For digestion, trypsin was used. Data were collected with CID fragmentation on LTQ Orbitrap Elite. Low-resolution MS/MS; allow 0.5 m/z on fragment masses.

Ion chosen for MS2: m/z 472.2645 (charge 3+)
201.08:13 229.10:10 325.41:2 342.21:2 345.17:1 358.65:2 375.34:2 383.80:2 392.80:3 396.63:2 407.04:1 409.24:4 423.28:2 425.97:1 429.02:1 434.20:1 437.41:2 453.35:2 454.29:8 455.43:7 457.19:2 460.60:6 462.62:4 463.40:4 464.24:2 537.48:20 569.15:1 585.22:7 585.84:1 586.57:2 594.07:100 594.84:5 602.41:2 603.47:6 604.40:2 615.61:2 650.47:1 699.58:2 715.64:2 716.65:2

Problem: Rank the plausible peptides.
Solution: DLLDKNIEDIVK (almost certain)

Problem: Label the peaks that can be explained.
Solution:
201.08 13 a2+
229.10 10 b2+
325.41 2 unassigned
342.21 2 unassigned
345.17 1 unassigned
358.65 2 unassigned
375.34 2 unassigned
383.80 2 unassigned
392.80 3 unassigned
396.63 2 unassigned
407.04 1 unassigned
409.24 4 unassigned
423.28 2 unassigned
425.97 1 unassigned
429.02 1 unassigned
434.20 1 unassigned
437.41 2 unassigned
453.35 2 unassigned
454.29 8 unassigned
455.43 7 unassigned
457.19 2 unassigned
460.60 6 unassigned
462.62 4 unassigned
463.40 4 unassigned
464.24 2 unassigned
537.48 20 y9++
569.15 1 unassigned
585.22 7 unassigned
585.84 1 unassigned
586.57 2 unassigned
594.07 100 y10++
594.84 5 unassigned
602.41 2 unassigned
603.47 6 y5+
604.40 2 y5+ isotope
615.61 2 unassigned
650.47 1 unassigned
699.58 2 unassigned
715.64 2 unassigned
716.65 2 unassigned

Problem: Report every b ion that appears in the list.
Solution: b2.

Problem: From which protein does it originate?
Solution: Cyclic-di-AMP phosphodiesterase (SAMEA1710456_01859, A0AAX3GZX6), residues 111 to 122; number of other genes with the same peptide: 1.

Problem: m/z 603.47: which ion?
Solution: Peak at m/z 603.47, assigned y5+: the last 5 residues (EDIVK), charge 1+.

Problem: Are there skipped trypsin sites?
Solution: The count is 1, after K5.